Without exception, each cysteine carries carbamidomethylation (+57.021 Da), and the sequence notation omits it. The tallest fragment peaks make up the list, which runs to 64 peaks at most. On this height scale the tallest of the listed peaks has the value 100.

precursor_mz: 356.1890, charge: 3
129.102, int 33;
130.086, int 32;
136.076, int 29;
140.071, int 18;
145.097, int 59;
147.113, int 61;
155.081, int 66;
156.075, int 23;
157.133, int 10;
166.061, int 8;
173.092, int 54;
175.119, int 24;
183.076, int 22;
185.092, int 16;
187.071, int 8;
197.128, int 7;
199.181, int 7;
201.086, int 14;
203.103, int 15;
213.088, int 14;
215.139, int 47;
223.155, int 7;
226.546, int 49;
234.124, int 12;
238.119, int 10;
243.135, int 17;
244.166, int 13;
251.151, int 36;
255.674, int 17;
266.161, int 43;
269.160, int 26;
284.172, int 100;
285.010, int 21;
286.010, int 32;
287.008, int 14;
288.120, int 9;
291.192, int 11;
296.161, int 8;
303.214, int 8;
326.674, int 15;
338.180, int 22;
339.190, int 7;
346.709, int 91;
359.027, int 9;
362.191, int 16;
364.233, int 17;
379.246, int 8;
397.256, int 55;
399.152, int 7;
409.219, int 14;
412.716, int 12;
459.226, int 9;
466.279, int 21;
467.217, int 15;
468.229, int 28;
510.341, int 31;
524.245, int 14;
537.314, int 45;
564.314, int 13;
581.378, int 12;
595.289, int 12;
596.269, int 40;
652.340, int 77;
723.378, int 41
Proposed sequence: LETADAYRK
Estimated probability: 99%
Modifications: none | Elemental formula: C46H75N13O16 | Monoisotopic mass: 1065.5455 Da | Mass error: -0.3 ppm | Backbone bonds with an ion: 7 of 8 | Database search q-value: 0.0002 | Protein match: MFS transporter (CBS1_00695, A0ABX5QPQ0) | Taxon: Fervidobacterium changbaicum | Precursor neutral mass: 1065.545 Da | Order not fixed by the main ion series: L1-E2
Fragment annotation: 129.102 [y_1-H2O]; 130.086 [y_1-NH3]; 136.076 [imm Y]; 147.113 [y_1]; 215.139 [a_2]; 243.135 [b_2]; 269.160 [y_4++]; 288.120 [internal-TAD]; 303.214 [y_2]; 326.674 [y_5++]; 362.191 [y_6++]; 412.716 [y_7++]; 466.279 [y_3]; 468.229 [y_8-H2O++]; 537.314 [y_4]; 652.340 [y_5]; 723.378 [y_6]

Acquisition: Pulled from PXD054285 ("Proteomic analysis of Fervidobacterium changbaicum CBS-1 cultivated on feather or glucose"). The sample was sourced from Fervidobacterium changbaicum. Conditions of this sample: strain: CBS-1; genome: CP026721. Protein digestion was performed with trypsin. For these measurements the instrument was Orbitrap Exploris 480.